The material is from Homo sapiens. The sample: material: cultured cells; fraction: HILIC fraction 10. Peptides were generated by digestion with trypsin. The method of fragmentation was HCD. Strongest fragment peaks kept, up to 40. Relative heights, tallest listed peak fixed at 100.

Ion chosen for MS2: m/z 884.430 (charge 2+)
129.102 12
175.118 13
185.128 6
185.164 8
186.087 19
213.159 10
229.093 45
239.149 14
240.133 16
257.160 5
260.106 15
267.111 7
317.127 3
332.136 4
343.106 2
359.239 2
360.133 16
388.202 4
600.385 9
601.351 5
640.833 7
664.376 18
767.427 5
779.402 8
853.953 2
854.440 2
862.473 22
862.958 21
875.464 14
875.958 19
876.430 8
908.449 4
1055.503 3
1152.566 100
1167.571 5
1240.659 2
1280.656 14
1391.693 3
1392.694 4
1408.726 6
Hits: {"(carb)-GQMQKPFEDASFALR": "almost certain"}
Monoisotopic mass: 1766.8410 Da
Intensity explained: 58%
Bonds covered: 10 of 14
From protein: Peptidyl-prolyl cis-trans isomerase NIMA-interacting 1 (PIN1, Q13526)
Protein positions: 128-142
Precursor neutral mass: 1766.845 Da
Residues the ladder does not order: G1-Q2, A10-F12, A13-L14
Annotated peaks: 175.118 is y1 | 185.128 is int AL | 229.093 is b2 | 257.160 is int QK | 260.106 is int QM | 332.136 is a3 | 343.106 is b3-NH3 | 359.239 is y3 | 360.133 is b3 | 388.202 is int MQK | 640.833 is y11++ | 664.376 is y6 | 779.402 is y7 | 908.449 is y8 | 1055.503 is y9 | 1152.566 is y10 | 1280.656 is y11 | 1391.693 is y12-NH3 | 1392.694 is y12-NH3 iso1 | 1408.726 is y12